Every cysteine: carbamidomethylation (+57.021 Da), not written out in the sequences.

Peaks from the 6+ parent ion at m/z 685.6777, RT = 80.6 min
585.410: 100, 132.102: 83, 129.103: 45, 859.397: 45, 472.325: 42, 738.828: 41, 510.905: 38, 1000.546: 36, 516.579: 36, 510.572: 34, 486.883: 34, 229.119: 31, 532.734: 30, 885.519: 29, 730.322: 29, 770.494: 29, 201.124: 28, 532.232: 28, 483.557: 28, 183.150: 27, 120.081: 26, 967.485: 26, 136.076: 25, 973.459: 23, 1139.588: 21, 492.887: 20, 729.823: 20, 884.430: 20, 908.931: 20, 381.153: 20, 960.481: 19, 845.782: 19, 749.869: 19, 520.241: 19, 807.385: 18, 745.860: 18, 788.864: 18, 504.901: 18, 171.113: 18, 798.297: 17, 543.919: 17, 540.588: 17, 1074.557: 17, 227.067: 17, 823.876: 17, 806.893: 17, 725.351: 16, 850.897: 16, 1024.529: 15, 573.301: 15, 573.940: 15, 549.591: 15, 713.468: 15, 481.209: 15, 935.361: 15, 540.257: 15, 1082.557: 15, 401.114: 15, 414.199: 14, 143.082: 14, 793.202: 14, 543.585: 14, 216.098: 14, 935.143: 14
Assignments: y1 = 132.102, int(AA) = 143.082, int(VA) = 171.113, int(TV) = 201.124, a2 = 216.098, b2-NH3 = 227.067, int(VE) = 229.119, b3 = 381.153, int(PTNT) = 414.199, y4 = 472.325, b13^3 = 492.887, b9^2 = 532.232, b9^2 13C = 532.734, b15^3 = 549.591, y5 = 585.410, y6 = 713.468, b20^3 = 725.351, b13-H2O^2 = 729.823, b13-NH3^2 = 730.322, b13^2 = 738.828, y7 = 770.494, b7 = 798.297, b15^2 = 823.876, b16-NH3^2 = 850.897, b16^2 = 859.397, y8 = 885.519, b17^2 = 908.931, b8 = 935.361, b18^2 = 973.459, y9 = 1000.546, y18-NH3^2 = 1024.529
Shortlist:
* DQHTNSDHKPTNTVAAVEVENNKHVETLDDGQLRALL	90%
Modifications: none; Elemental formula: C172H278N54O63; Theoretical neutral mass: 4108.0210 Da; Matched intensity: 55%; Bond coverage: 17 of 36; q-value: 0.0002; Neutral mass: 4108.023 Da; Residues whose order the peaks leave open: D1-H3, T4-D7, P10-T13, V14-A15, V19-E20, N21-L28, R34-L36

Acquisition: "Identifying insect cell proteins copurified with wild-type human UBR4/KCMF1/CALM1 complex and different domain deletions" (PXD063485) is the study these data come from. The sample was prepared from Trichoplusia ni. Recorded for this sample: strain: High Five cells; material: purified recombinant human UBR4/KCMF1/CALM1 complex with copurified insect proteins; extract: HisTrap affinity and size-exclusion purification. Cleaved with Asp-N. Instrument: Orbitrap Exploris 480, HCD.